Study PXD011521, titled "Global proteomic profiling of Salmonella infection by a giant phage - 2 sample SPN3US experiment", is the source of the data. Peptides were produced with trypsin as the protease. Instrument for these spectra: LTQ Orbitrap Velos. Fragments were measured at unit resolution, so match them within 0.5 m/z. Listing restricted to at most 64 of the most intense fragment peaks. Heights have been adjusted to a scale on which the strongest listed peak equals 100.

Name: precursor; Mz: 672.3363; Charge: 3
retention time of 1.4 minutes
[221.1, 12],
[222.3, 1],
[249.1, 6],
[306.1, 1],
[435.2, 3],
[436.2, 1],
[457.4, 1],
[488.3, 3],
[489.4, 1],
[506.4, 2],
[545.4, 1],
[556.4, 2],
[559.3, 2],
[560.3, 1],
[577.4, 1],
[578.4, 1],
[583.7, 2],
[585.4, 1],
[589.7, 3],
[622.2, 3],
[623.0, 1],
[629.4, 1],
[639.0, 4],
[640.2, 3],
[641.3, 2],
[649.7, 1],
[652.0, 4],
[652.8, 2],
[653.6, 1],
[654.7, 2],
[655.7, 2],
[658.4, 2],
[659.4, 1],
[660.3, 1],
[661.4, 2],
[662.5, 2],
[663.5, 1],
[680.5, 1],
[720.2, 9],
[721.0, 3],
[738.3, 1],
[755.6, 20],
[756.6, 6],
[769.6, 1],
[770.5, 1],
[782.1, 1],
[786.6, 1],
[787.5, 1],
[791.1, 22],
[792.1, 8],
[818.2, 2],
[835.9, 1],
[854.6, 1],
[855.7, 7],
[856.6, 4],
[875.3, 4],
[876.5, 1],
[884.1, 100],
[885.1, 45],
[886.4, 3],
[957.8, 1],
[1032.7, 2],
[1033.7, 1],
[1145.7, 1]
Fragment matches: 720.2 -> y12(2+), 755.6 -> y13(2+), 791.1 -> y14(2+), 855.7 -> y15(2+), 884.1 -> y16(2+), 589.7 -> y16(3+), 639.0 -> y17(3+), 249.1 -> b2, 435.2 -> b4, 662.5 -> y6-H2O, 488.3 -> b5-H2O, 559.3 -> b6-H2O, 221.1 -> a2, 436.2 -> b4 13C, 489.4 -> b5-H2O 13C
Peptide call: TFGEAAC[Carbamidomethyl]LQELDALLAHR
Confidence: high
Mods: carbamidomethylation on C7; Theoretical neutral mass: 2013.9942 Da; Precursor mass error: -3.5 ppm; Matched intensity: 59%; Bonds covered: 6 of 17; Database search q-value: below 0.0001; Order not fixed by the main ion series: C7-R18